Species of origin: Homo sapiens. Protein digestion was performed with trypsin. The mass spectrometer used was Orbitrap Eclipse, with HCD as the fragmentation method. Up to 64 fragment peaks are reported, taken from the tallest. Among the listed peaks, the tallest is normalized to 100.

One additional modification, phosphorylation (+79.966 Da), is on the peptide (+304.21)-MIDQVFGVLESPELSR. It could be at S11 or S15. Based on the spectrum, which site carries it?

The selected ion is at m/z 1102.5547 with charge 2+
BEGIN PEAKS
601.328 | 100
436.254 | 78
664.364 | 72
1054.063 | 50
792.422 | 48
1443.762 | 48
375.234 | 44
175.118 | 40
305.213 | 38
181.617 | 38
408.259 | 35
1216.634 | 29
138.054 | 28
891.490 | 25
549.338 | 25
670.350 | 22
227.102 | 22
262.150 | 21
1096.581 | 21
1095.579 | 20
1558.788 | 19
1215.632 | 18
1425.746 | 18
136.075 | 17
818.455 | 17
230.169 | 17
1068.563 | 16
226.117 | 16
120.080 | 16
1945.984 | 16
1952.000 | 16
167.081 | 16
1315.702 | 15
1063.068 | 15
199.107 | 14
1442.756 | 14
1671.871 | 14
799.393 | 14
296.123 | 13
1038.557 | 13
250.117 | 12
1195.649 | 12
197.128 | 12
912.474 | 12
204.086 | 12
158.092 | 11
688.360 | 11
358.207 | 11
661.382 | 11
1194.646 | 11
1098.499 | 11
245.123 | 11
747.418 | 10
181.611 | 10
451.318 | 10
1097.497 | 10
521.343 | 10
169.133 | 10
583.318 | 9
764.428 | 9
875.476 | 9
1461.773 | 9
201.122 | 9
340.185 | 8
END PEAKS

Putting the modification on S11 matches y2 at 262.150, y3 at 375.234 and y5 at 601.328; putting it on S15 does not. S11 carries the modification: (+304.21)-MIDQVFGVLES(+79.97)PELSR.

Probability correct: 0.99
Annotation: 120.080 (immonium F); 158.092 (y1-NH3); 175.118 (y1); 199.107 (int. PE-CO); 201.122 (int. LS); 227.102 (int. PE); 245.123 (y2-NH3); 262.150 (y2); 305.213 (tag ion); 340.185 (int. PEL); 358.207 (y3-NH3); 375.234 (y3); 408.259 (a1); 436.254 (b1); 521.343 (a2); 549.338 (b2); 583.318 (y5-H2O); 601.328 (y5); 664.364 (b3); 670.350 (y6-H3PO4); 764.428 (a4); 792.422 (b4); 799.393 (y7-H3PO4); 891.490 (b5); 912.474 (y8-H3PO4); 1038.557 (b6); 1068.563 (y10-H3PO4); 1095.579 (b7); 1096.581 (b7 M+1); 1194.646 (b8); 1195.649 (b8 M+1); 1215.632 (y11-H3PO4); 1442.756 (y13-H3PO4)